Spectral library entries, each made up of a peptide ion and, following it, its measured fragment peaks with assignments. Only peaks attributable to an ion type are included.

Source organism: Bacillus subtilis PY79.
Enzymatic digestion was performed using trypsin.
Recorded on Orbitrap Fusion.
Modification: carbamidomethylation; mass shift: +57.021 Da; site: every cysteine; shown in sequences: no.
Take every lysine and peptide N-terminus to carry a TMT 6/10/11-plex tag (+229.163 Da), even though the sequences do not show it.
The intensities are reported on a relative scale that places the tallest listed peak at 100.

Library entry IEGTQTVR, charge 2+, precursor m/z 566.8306
158.093 5 y1-NH3
175.119 28 y1
230.171 43 intact tag
315.260 7 a1
343.255 8 b1
472.299 10 b2
529.320 9 b3
602.372 6 a4
612.358 6 b4-H2O
630.368 15 b4
661.364 16 y6
730.431 5 a5
758.426 18 b5
790.407 17 y7
841.464 8 b6-H2O
859.473 15 b6
1132.655 100 precursor
Estimated probability: 0.99

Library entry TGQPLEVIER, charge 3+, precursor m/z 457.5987
102.055 2 imm. E
158.093 3 y1-NH3
175.120 17 y1
183.150 10 PL-CO internal
201.124 5 EV-CO internal
211.145 3 PL internal
215.140 3 LE-CO internal
229.119 5 EV internal
230.171 15 intact tag
243.135 6 LE internal
287.136 6 y2-NH3
304.163 5 y2
331.219 5 b1
340.188 3 PLE internal
342.204 3 LEV internal
388.241 21 b2
400.221 4 y3-NH3
417.247 10 y3
488.305 32 a3
499.274 8 b3-NH3
516.302 100 b3
613.354 2 b4
627.349 9 y5-H2O
645.359 41 y5
698.443 2 a5
726.437 3 b5
758.443 13 y6
Estimated probability: 0.99

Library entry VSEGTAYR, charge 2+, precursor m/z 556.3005
136.076 15 imm. Y
158.092 5 y1-NH3
175.119 19 y1
230.170 37 intact tag
301.244 8 a1
321.156 9 y2-NH3
329.239 7 b1
416.271 4 b2
545.314 8 b3
567.290 12 y5
602.336 9 b4
675.389 7 a5
685.373 7 b5-H2O
703.384 21 b5
746.426 6 a6
756.410 5 b6-H2O
774.421 19 b6
783.365 17 y7
1111.596 100 precursor
Estimated probability: 0.99

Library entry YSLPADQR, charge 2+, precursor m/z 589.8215
136.076 5 imm. Y
158.093 5 y1-NH3
175.119 24 y1
230.171 38 intact tag
284.125 6 PAD internal
285.168 7 y2-H2O
286.152 14 y2-NH3
303.178 100 y2
365.239 8 a1
393.234 17 b1
452.272 6 a2
480.267 39 b2
565.356 14 a3
569.269 5 y5-NH3
575.340 6 b3-H2O
586.296 7 y5
593.351 39 b3
761.441 6 b5
786.411 9 y7
876.467 37 b6
1178.637 37 precursor
Estimated probability: 0.99